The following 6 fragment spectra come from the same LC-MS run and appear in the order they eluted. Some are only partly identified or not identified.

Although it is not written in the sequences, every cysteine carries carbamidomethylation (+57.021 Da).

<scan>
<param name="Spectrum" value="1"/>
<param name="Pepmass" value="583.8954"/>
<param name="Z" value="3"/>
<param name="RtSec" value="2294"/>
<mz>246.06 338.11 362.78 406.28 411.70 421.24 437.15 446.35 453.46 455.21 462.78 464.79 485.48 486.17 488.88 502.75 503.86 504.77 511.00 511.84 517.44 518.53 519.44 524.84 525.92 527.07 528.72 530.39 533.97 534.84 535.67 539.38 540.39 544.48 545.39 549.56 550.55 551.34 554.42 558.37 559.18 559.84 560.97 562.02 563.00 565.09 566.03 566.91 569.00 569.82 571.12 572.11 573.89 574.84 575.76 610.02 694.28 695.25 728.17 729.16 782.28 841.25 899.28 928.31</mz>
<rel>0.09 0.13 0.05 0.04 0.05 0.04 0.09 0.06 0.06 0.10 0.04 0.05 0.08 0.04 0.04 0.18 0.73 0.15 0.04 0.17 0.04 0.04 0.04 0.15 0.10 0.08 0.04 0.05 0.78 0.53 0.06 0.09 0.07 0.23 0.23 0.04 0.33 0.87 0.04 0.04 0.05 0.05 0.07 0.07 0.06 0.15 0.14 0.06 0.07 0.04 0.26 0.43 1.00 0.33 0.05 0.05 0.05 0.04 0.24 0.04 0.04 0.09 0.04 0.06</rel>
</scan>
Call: RS(+79.97)PSADQSLDDS(+79.97)PSK
Assignment confidence: 50%
Could also be: RSPS(+79.97)ADQSLDDS(+79.97)PSK (confidence 30%); RS(+79.97)PSADQSLDDSPS(+79.97)K (confidence 5%)
Positional isomers that this scan does not fully resolve.
Species: Mus musculus
Ions assigned, taking the likeliest candidate:
b7-H3PO4++	362.78
b8-H3PO4++	406.28
b7++	411.70
b8++	455.21
b9-H3PO4++	462.78
y8++	464.79
b9-H2O++	502.75
b9++	511.84
y9++	528.72
p-H3PO4+++	551.34
b6	694.28
y6	728.17
y6 isotope	729.16
y7	841.25
y8	928.31

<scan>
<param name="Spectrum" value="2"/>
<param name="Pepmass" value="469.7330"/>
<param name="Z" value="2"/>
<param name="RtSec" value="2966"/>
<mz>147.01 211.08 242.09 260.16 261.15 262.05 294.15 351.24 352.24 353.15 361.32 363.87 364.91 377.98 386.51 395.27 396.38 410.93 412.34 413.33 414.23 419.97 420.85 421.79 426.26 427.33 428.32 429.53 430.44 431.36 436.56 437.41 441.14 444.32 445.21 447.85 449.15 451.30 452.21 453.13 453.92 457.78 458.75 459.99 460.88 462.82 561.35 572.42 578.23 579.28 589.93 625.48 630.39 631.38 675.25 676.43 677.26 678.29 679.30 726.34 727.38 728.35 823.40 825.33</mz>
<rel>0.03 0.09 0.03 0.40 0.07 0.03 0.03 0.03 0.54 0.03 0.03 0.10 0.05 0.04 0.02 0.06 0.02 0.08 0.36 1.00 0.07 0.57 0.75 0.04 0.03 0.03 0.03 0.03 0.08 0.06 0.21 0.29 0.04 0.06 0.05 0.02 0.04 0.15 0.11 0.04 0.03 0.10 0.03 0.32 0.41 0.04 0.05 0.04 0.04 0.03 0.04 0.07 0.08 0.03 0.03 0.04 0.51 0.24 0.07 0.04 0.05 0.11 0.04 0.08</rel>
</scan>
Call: LPS(+79.97)AETLK
Assignment confidence: 99%
Mods: phosphorylation on S3
Intensity explained: 40%
Species: Mus musculus
Stretches of unproven order: none
Ions assigned:
y1	147.01
b2	211.08
y2	260.16
b4-H3PO4	351.24
y3	361.32
b3	377.98
y7++	413.33
p-H3PO4++	420.85
b4	449.15
p-H2O++	460.88
y5	561.35
b5	578.23
y6-H3PO4	630.39
y6-H3PO4 isotope	631.38
y7-H3PO4	727.38
y6	728.35
y7	825.33

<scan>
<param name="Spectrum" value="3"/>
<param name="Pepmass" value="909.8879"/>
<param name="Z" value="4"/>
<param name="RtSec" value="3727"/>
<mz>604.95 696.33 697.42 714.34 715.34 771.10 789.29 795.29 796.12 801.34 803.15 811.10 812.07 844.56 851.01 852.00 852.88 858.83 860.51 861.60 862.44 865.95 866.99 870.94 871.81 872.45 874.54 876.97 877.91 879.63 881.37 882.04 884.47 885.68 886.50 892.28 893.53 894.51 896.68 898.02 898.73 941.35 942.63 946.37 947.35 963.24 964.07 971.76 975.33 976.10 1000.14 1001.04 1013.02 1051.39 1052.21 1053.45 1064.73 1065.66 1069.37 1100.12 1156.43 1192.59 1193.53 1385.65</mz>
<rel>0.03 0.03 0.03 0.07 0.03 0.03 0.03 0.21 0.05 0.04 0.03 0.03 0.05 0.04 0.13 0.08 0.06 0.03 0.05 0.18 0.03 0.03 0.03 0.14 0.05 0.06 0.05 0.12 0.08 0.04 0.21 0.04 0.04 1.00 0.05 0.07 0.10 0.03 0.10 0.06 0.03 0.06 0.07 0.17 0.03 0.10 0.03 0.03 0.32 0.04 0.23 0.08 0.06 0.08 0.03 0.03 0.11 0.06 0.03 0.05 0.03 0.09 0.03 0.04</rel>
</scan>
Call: GQNGEDLSTGGAS(+79.97)PSAEGEPMSESLVQPGHDSEATK
Assignment confidence: 55%
Could also be: GQNGEDLSTGGASPSAEGEPMSES(+79.97)LVQPGHDSEATK (confidence 10%); GQNGEDLSTGGASPS(+79.97)AEGEPMSESLVQPGHDSEATK (confidence 10%); GQNGEDLST(+79.97)GGASPSAEGEPMSESLVQPGHDSEATK (confidence 5%)
Positional isomers that this scan does not fully resolve.
Species: Mus musculus
Ions assigned, taking the likeliest candidate:
b7-H2O	696.33
b7	714.34
b7 isotope	715.34
y23+++	795.29
b8	801.34
y24+++	851.01
p-H3PO4++++	885.68
y26+++	893.53
y28+++	946.37
y29+++	975.33
y19++	1000.14
y20++	1064.73
y21++	1100.12
b13-H3PO4	1156.43

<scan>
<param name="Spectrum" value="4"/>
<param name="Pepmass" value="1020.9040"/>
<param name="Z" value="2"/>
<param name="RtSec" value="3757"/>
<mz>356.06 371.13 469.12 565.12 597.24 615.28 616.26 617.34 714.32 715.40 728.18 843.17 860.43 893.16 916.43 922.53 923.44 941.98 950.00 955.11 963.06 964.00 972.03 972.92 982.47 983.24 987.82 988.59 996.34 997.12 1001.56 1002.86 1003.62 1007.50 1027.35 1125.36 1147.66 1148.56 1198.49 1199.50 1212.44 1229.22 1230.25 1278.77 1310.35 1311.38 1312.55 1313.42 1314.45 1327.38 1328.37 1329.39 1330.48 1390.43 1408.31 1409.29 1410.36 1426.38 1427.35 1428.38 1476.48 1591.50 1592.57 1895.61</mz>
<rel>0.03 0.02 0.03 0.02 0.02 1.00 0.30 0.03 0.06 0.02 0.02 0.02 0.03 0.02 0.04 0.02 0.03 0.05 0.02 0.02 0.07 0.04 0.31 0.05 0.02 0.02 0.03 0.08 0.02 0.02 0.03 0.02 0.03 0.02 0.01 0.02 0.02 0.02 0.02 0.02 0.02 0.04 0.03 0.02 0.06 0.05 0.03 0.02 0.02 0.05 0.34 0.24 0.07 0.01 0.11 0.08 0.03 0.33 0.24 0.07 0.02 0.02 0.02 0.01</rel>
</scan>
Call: SAYQDYDS(+79.97)DSDVPEELK
Assignment confidence: 95%
Mods: phosphorylation on S8
Intensity explained: 76%
Species: Mus musculus
Stretches of unproven order: S1-A2, Y6-D7, S8-D9, S10-D11, P13-K17
Ions assigned:
y3-H2O	371.13
y5-H2O	597.24
y5	615.28
y5 isotope	616.26
y6	714.32
y6 isotope	715.40
y14++	860.43
y8	916.43
y15++	941.98
p-H3PO4++	972.03
b9-H3PO4	1027.35
b9	1125.36
y10	1198.49
y10 isotope	1199.50
b11-NH3	1310.35
b11-NH3 isotope	1311.38
b11	1327.38
b12-H3PO4	1328.37
b12-H3PO4 isotope	1329.39
b12-H2O	1408.31
b12-H2O isotope	1409.29
b12	1426.38
b12 isotope	1427.35
y12	1476.48
y13	1591.50
y13 isotope	1592.57

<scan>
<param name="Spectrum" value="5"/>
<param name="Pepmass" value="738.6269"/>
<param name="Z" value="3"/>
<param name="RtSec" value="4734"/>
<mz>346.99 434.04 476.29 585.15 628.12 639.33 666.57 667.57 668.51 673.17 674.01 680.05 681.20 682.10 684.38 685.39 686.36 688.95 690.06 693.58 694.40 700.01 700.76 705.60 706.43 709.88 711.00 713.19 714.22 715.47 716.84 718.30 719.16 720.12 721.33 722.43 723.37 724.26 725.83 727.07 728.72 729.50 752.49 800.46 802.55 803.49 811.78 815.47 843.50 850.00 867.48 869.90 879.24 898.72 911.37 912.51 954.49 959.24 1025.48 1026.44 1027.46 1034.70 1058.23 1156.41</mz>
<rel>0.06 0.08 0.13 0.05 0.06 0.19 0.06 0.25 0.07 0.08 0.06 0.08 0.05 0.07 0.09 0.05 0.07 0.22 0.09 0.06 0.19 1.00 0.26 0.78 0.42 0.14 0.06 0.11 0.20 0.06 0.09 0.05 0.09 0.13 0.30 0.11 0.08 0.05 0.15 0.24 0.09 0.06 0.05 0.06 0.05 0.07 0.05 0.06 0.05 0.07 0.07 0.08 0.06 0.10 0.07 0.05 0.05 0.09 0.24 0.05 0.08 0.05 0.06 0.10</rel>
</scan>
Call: DS(+79.97)SSQENMVEDCLYETVK
Assignment confidence: 40%
Could also be: DSS(+79.97)SQENMVEDCLYETVK (confidence 35%); DSSS(+79.97)QENMVEDCLYETVK (confidence 25%)
Positional isomers that this scan does not fully resolve.
Species: Mus musculus
Ions assigned, taking the likeliest candidate:
y4	476.29
b5	585.15
y5	639.33
p-H3PO4+++	705.60
b6	714.22
y6	752.49
y13++	815.47
b14++	869.90
b8	959.24
b17-H2O++	1025.48
y8	1027.46
b9	1058.23
y9	1156.41

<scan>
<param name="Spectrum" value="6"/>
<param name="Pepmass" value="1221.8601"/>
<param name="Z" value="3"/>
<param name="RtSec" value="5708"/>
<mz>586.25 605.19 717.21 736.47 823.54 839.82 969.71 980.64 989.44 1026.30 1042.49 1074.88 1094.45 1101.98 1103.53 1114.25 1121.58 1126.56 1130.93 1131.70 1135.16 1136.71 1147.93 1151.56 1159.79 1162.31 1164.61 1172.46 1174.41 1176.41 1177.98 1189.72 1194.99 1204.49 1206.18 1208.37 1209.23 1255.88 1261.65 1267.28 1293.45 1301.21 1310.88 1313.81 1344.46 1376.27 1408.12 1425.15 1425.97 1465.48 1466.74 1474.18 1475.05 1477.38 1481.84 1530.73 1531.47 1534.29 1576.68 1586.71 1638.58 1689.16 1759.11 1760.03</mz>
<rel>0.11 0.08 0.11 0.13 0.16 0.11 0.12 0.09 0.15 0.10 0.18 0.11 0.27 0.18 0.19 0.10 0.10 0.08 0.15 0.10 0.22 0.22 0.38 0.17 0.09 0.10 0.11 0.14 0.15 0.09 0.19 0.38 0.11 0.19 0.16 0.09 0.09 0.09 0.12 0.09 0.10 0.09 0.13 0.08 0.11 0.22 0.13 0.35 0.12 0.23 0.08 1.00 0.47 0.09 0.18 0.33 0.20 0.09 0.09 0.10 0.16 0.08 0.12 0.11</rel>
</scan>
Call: (+42.01)-MITSELPVLQDS(+79.97)TNETTAHS(+79.97)DAGSELEETEVK
Assignment confidence: 20%
Could also be: (+42.01)-MITSELPVLQDS(+79.97)TNETTAHSDAGS(+79.97)ELEETEVK (confidence 15%); (+42.01)-MITSELPVLQDSTNETTAHS(+79.97)DAGS(+79.97)ELEETEVK (confidence 5%); (+42.01)-MITSELPVLQDS(+79.97)TNET(+79.97)TAHSDAGSELEETEVK (confidence 5%)
Positional isomers that this scan does not fully resolve.
Ions assigned, taking the likeliest candidate:
b5-H2O	586.25
y5	605.19
y10-NH3	1103.53
y30+++ or a10	1126.56
y22++	1255.88
b23++	1301.21
b24++	1344.46
y24++	1376.27
y26-H3PO4++ or y25++	1425.15
y26++	1474.18
y27++	1530.73
y29++	1638.58
y30++	1689.16
b31++	1759.11

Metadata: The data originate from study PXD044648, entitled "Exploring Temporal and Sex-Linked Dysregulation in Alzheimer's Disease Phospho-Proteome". The sample comes from Mus musculus. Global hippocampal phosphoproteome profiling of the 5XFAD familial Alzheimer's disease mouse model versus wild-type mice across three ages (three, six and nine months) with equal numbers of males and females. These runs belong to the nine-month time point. The sample: material: hippocampus; time: 9 months of age; extract: TiO2-enriched phosphopeptides. The sample was digested using trypsin. The peptide ions were fragmented by CID; the mass spectrometer was LTQ Orbitrap Elite. Fragments were measured at unit resolution, so match them within 0.5 m/z.